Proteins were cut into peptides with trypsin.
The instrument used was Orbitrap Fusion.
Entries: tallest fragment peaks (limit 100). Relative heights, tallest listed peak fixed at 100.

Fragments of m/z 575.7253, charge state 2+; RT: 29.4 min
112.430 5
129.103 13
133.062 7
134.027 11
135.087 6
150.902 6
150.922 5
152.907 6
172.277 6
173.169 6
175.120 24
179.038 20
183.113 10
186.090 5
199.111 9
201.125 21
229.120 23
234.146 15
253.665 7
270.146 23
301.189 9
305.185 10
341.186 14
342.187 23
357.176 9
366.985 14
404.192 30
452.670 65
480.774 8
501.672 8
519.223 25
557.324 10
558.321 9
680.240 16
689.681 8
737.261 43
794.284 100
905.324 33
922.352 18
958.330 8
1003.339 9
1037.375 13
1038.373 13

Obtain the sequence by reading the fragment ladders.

The 2+ precursor at m/z 575.7253 corresponds to a neutral mass of 1149.436 Da.

y series, read from the C-terminus, starting from water plus a proton (19.018):
y1 175.120: +156.102 = R
y3 404.192: +229.072 = a gap consistent with D + N
y4 519.223: +115.031 = D
y5 680.240: +161.017 = C(+58.01)
y6 737.261: +57.021 = G
y7 794.284: +57.023 = G
y8 922.352: +128.068 = Q
y9 1037.375: +115.023 = D
From the last y ion to the intact peptide (MH+): 113.07 = L/I

b ions, from the N-terminus, starting at a proton (1.007):
b2 229.120: +228.113 = a gap consistent with D + L/I, or E + V, or M + P
b3 357.176: +128.056 = Q

That gives LDQGGC[Carboxymethyl]D(229.072 Da)R; these steps do not settle the rest. Any L could be I.

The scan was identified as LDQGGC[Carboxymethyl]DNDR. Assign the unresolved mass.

- ND: calculated 229.070, observed 229.072
The whole peptide comes to 1149.436 Da, against 1149.436 measured.

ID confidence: 99%
Fragment annotation:
- 175.120: y(1)
- 186.090: internal-QG
- 201.125: a(2)
- 229.120: b(2)
- 357.176: b(3)
- 404.192: y(3)
- 452.670: y(8)-H2O++
- 519.223: y(4)
- 680.240: y(5)
- 737.261: y(6)
- 794.284: y(7)
- 905.324: y(8)-NH3
- 922.352: y(8)
- 958.330: b(9)-H2O
- 1037.375: y(9)
- 1038.373: y(9) 13C